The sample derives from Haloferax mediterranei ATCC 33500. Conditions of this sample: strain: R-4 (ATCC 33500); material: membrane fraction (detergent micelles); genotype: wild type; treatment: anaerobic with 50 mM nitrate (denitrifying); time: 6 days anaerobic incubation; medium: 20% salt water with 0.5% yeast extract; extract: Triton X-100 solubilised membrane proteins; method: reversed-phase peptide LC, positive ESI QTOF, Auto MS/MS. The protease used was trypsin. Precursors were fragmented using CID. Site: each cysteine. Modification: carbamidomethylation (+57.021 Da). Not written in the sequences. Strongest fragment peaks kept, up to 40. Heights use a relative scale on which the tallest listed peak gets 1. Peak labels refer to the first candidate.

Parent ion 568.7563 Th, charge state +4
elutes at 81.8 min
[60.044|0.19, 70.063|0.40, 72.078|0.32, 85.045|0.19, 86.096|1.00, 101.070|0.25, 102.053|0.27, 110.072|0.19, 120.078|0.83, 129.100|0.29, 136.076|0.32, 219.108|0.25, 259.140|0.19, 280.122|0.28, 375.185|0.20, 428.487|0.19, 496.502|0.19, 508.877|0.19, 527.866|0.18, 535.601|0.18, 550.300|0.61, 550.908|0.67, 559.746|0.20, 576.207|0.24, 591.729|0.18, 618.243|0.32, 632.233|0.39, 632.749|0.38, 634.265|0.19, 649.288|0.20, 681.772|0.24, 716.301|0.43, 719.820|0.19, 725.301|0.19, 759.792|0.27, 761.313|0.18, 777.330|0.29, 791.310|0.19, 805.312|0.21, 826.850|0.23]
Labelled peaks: 86.096 -> Imm-L/I | 550.300 -> y(5)+ | 70.063 -> Imm-P | 136.076 -> Imm-Y | 72.078 -> Imm-V | 777.330 -> y(13)++ | 101.070 -> Imm-Q | 719.820 -> y(12)++ | 60.044 -> Imm-S
Shortlist:
#1 FAQSTSPDYDLVSCIGFAQK and a potassium ion in place of a proton (+37.956 Da), position not fixed by the fragments | outside chance